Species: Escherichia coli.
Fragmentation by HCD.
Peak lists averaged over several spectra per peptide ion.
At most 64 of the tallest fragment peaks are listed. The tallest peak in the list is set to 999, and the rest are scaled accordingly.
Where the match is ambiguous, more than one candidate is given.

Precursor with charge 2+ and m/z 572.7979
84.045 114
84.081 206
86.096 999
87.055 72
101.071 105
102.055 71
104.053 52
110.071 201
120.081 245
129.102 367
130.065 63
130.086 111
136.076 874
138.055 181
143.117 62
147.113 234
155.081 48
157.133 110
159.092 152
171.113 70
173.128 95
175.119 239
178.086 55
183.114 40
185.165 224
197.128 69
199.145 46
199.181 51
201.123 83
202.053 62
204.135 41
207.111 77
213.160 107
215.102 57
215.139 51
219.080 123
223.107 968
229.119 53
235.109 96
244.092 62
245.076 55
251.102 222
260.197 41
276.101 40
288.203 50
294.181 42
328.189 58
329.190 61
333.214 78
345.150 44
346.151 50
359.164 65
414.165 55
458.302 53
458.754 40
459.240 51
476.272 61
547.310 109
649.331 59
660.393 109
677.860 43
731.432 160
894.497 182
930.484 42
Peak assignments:
y1: 147.113
y3: 333.214
y4: 476.272
y5: 547.310
y6: 660.393
y7: 731.432
y8: 894.497
b2: 251.102
b3: 414.165
y1-H2O: 129.102
y1-NH3: 130.086
y4-NH3: 459.240
a2: 223.107
internal YA-CO: 207.111
internal AE(+14.02): 215.102
internal YA: 235.109
internal LAE(+14.02): 328.189
imm(K-NH3): 84.081
imm(L/I): 86.096
imm(Y): 136.076
Sequence: SYYALAE(+14.02)SVK
Match confidence: high
Other candidates: none close
Mods: methylation on E7 | Calculated mass: 1143.5812 Da | Share of listed intensity explained: 58% | Source protein: Tryptophanase (tnaA, P0A853) | Position in protein: 79-88 | Species: Escherichia coli | Stretches of unproven order: S1-Y2, S8-V9